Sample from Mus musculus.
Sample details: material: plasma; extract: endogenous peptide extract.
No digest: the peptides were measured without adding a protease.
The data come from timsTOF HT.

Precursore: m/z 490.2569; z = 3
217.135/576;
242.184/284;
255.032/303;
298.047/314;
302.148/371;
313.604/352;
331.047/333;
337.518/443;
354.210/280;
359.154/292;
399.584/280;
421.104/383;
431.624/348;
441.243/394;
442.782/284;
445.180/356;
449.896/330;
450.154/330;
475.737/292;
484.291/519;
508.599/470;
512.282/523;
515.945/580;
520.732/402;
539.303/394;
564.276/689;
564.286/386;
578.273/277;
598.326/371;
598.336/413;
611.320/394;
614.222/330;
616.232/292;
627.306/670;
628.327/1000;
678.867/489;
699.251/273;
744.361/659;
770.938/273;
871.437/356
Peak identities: 628.327 = y11++, 627.306 = y6, 512.282 = y5, 441.243 = y4, 598.326 = b5, 871.437 = y8, 359.154 = int. DAAT
Putative IDs:
1. NVERVPFDAATLH: 90%
Mods: none
Calculated monoisotopic mass: 1467.7470 Da
Error: +1.3 ppm
Bond coverage: 5 of 12
Observed mass: 1467.749 Da
Order not fixed by the main ion series: N1-V2, E3-V5, P6-F7, A10-H13